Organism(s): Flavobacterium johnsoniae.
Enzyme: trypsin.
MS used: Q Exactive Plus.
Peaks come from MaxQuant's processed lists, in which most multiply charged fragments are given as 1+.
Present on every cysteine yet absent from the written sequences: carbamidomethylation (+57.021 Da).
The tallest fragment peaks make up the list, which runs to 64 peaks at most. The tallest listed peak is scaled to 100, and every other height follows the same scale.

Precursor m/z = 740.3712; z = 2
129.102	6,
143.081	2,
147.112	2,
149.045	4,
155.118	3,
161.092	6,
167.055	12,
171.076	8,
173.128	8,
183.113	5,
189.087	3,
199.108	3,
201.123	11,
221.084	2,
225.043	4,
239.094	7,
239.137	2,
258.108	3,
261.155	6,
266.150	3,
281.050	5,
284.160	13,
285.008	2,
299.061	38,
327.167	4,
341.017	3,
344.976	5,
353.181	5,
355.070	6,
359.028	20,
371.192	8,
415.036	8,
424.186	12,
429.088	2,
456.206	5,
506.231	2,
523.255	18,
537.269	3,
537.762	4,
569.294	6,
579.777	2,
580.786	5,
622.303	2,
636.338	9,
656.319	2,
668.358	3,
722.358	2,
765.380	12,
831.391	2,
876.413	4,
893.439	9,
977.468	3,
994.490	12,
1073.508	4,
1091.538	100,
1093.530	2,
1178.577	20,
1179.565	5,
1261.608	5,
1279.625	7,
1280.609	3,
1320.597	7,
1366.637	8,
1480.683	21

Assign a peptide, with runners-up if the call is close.
ISTSPTQEIVM[+31.9898]NK
Conf.: 90%

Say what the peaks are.
1091.538 [y9] | 1178.577 [y10] | 523.255 [y4] | 284.160 [b3-H2O] | 424.186 [y3] | 994.490 [y8] | 765.380 [y6] | 201.123 [b2] | 893.439 [y7] | 636.338 [y5] | 171.076 [internal ST-H2O] | 371.192 [b4-H2O] | 173.128 [a2] | 1279.625 [y11] | 261.155 [y2] | 569.294 [b6-H2O] | 129.102 [y1-H2O] | 161.092 [internal ST-CO] | 456.206 [internal PTQE] | 580.786 [y10-H2O 2+] | 183.113 [b2-H2O] | 1261.608 [y11-H2O] | 537.762 [y9-NH3 2+] | 876.413 [y7-NH3] | 327.167 [internal PTQ] | 199.108 [internal PT] | 258.108 [internal QE] | 189.087 [internal ST] | 537.269 [y9-H2O 2+] | 668.358 [internal PTQEIV] | 977.468 [y8-NH3] | 147.112 [y1] | 506.231 [y4-NH3]

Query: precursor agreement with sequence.
m/z calculated: 740.3716. Resulting error: -0.5 ppm.

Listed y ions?
y1, y2, y3, y4, y5, y6, y7, y8, y9, y10 and y11.

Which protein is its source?
Peptidase family M28 (SAMN05444388_103440, A0A1M5LFZ9), residues 313 to 325.

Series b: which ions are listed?
b2.